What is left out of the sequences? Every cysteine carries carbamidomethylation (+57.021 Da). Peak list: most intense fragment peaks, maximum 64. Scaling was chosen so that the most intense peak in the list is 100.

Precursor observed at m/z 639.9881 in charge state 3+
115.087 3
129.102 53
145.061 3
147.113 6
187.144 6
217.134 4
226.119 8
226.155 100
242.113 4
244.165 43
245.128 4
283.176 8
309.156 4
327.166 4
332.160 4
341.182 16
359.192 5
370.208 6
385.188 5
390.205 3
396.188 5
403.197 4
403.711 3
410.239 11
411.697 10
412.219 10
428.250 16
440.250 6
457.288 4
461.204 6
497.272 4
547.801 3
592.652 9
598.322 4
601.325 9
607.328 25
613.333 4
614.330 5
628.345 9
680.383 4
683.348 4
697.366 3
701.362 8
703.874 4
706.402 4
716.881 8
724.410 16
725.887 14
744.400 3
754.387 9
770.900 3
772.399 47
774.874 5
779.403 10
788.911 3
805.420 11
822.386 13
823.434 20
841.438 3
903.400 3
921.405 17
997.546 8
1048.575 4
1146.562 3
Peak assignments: 147.113 is y1 +K, 244.165 is y2 +P, 428.250 is y4 +PS, 921.405 is y8, 461.204 is y8 2+, 1146.562 is y10 +PK, 774.874 is y14 2+, 145.061 is b2 +SG, 242.113 is b3 +P, 370.208 is b4 +K, 614.330 is b6 +PF, 701.362 is b7 +S, 772.399 is b8 +A, 997.546 is b10 +PK, 547.801 is b11 2+ +P, 129.102 is y1-H2O, 226.155 is y2-H2O, 410.239 is y4-H2O, 497.272 is y5-H3PO4, 598.322 is y6-H3PO4, 823.434 is y8-H3PO4, 903.400 is y8-H2O, 412.219 is y8-H3PO4 2+, 1048.575 is y10-H3PO4, 725.887 is y14-H3PO4 2+, 683.348 is b7-H2O, 754.387 is b8-H2O, 788.911 is b16-H3PO4 2+, 744.400 is a8, 607.328 is prec-H3PO4 3+, 217.134 is internal-PF-CO, 226.119 is internal-PQ, 245.128 is internal-PF, 283.176 is internal-GPK, 309.156 is internal-PQT-H2O, 327.166 is internal-PQT, 332.160 is internal-PFS, 403.197 is internal-PFSA, 628.345 is internal-PKPFSA
ID: SGPKPFSAPKPQTS[Phospho]PSPK (confidence 0.90); or SGPKPFSAPKPQT[Phospho]SPSPK (confidence 0.10)
Same sequence; the site is what is uncertain.
Modified residues: phosphorylation on S14
Molecular formula: C83H133N22O28P
Calculated monoisotopic mass: 1916.9397 Da
Share of listed intensity explained: 75%
Protein: Adenylyl cyclase-associated protein 1 (CAP1, Q01518)
Residues: 295-312
Stretches of unproven order: S1-G2, P5-F6, P9-K10, Q12-S14, P15-S16

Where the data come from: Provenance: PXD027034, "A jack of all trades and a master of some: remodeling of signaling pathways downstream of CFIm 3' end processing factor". The sample is from Homo sapiens. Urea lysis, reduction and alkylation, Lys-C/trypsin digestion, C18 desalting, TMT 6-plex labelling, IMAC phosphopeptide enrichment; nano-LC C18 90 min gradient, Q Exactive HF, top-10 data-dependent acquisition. Sample conditions: material: cultured cells (cell line). Instrument: Q Exactive HF.